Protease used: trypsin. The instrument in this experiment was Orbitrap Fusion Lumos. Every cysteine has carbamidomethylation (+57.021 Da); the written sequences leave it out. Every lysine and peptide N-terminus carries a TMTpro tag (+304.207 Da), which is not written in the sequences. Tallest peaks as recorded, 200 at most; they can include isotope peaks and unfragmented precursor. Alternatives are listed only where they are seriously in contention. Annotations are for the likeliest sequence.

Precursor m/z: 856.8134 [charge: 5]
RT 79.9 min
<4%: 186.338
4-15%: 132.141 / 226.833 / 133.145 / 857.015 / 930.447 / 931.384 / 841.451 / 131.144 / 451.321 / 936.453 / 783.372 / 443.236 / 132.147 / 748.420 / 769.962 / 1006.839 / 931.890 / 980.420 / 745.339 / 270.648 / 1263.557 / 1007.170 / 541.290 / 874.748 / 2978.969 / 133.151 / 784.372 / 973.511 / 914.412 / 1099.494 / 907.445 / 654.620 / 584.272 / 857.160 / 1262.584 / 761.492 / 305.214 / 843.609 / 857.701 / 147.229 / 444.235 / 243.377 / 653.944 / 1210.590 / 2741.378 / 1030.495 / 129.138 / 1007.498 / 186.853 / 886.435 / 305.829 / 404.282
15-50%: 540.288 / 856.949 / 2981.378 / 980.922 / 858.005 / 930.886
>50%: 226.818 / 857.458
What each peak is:
m/z 129.138: reporter ion
m/z 131.144: reporter ion
m/z 132.141: reporter ion
m/z 132.147: reporter ion
m/z 133.145: reporter ion
m/z 133.151: reporter ion
m/z 270.648: y(5)^2
m/z 305.214: whole tag
m/z 443.236: y(4)
m/z 444.235: y(4) isotope
m/z 540.288: y(5)
m/z 541.290: y(5) isotope
m/z 584.272: b(7)^2
m/z 783.372: y(7)
m/z 784.372: y(7) isotope
m/z 914.412: y(8)
m/z 930.886: b(13)^2
m/z 931.384: b(13)^2 isotope
m/z 931.890: b(13)^2 2nd isotope
m/z 980.420: b(14)^2
m/z 980.922: b(14)^2 isotope
m/z 1006.839: b(21)^3
m/z 1007.170: b(21)^3 isotope
m/z 1007.498: b(21)^3 2nd isotope
m/z 1099.494: y(10)
Call: EGNDFYHEM(ox)TDSNVIDKVSLVYGQMNEPPGNR
Confidence: fairly high
Runners-up: nothing close
PTMs: oxidation on M9; Molecular formula: C172[13C]14H285N45[15N]4O62S2; Bonds covered: 9 of 31; Measured neutral mass: 4279.031 Da